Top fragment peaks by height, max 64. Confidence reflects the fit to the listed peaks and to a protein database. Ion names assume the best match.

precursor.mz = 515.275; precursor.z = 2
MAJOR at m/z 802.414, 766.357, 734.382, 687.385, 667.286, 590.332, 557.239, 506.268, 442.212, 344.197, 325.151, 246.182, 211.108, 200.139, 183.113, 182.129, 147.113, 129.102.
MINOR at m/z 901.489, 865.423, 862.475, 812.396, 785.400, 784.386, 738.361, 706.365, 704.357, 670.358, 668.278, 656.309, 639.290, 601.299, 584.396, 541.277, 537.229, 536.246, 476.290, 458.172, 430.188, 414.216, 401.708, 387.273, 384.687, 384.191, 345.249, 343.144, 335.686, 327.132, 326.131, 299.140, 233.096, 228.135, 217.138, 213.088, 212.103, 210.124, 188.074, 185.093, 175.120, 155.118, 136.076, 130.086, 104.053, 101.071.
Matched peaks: y1+ at 147.113, y2+ at 246.182, y3+ at 345.249, y4+ at 476.290, y5+ at 590.332, y6+ at 687.385, y6++ at 344.197, y7+ at 802.414, y7++ at 401.708, y8+ at 901.489, b2+ at 228.135, y1-H2O+ at 129.102, y1-NH3+ at 130.086, y6-NH3+ at 670.358, y6-NH3++ at 335.686, b2-H2O+ at 210.124, b2-NH3+ at 211.108, b3-H2O+ at 325.151, b3-NH3+ at 326.131, b5-H2O+ at 536.246, b5-NH3+ at 537.229, b6-H2O+ at 667.286, b7-H2O+ at 766.357, b8-H2O+ at 865.423, a1+ at 101.071, a2+ at 200.139, prec-H2O++ at 506.268, int(DP-CO) at 185.093, int(PN) at 212.103, int(DP) at 213.088, int(DPN) at 327.132, int(PNM) at 343.144, int(PNMV) at 442.212, int(DPNM) at 458.172, int(PNMVV) at 541.277, imm. M at 104.053
Proposed sequence: QVDPNMVVK, confident, 99%
Modifications: none | Intensity explained: 76% | Bonds covered: 8 of 8 | Protein match: site-specific DNA-methyltransferase (adenine-specific) (Amuc_1915, B2UNL2) | Location: 624-632 | Observed mass: 1028.535 Da

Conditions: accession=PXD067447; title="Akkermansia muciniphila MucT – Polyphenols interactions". Biological source: Akkermansia muciniphila ATCC BAA-835. The sample: strain: MucT (ATCC BAA-835); material: cells; medium: basal medium; treatment: vehicle control; time: 12 h. The enzyme used for digestion was trypsin. Recorded with HCD fragmentation (instrument: Orbitrap Exploris 480).